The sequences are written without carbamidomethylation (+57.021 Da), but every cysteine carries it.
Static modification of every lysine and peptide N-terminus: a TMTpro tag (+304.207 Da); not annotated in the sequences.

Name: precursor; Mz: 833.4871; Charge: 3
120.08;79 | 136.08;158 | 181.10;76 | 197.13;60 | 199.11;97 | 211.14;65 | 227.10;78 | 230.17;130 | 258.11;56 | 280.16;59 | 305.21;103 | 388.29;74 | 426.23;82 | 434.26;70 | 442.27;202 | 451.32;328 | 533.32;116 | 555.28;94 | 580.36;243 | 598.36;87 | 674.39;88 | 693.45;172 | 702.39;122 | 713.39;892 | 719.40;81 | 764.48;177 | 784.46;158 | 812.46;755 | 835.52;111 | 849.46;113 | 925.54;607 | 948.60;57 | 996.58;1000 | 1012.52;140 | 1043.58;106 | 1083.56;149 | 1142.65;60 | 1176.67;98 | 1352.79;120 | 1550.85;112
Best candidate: GHVDVLAPTVQELAALEK, 0.98
PTMs: only the fixed ones | Calculated monoisotopic mass: 2497.4401 Da | Matched intensity: 72% | Cleavages seen: 11 of 17 | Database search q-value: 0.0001 | Protein match: ATP-dependent RNA helicase DDX1 (Ddx1, Q91VR5) | Location: 703-720 | Protein's organism: Mus musculus | Residues whose order the peaks leave open: G1-V3, P8-E12
Assigned peaks:
120.08;79 ? | 136.08;158 ? | 181.10;76 internal-PT-18 | 197.13;60 ? | 199.11;97 internal-PT | 211.14;65 ? | 227.10;78 ? | 230.17;130 ? | 258.11;56 internal-QE | 280.16;59 ? | 305.21;103 whole tag | 388.29;74 ? | 426.23;82 internal-PTVQ | 434.26;70 ? | 442.27;202 ? | 451.32;328 y1 | 533.32;116 ? | 555.28;94 internal-PTVQE | 580.36;243 y2 | 598.36;87 b3 | 674.39;88 ? | 693.45;172 y3 | 702.39;122 ? | 713.39;892 b4 | 719.40;81 ? | 764.48;177 y4 | 784.46;158 a5 | 812.46;755 b5 | 835.52;111 y5 | 849.46;113 ? | 925.54;607 b6 | 948.60;57 y6 | 996.58;1000 b7 | 1012.52;140 ? | 1043.58;106 ? | 1083.56;149 ? | 1142.65;60 ? | 1176.67;98 b9-18 | 1352.79;120 ? | 1550.85;112 b12
Probable co-eluting peptide: HPYFYAPELLYYANK [z=3] - b3 (702.39) | b4 (849.46) | b5 (1012.52) | b6 (1083.56)

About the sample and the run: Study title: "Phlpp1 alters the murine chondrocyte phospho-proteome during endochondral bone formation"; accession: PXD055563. The sample was obtained from Mus musculus. The protein sample was treated with trypsin for digestion. Spectrometer: Orbitrap Fusion Lumos.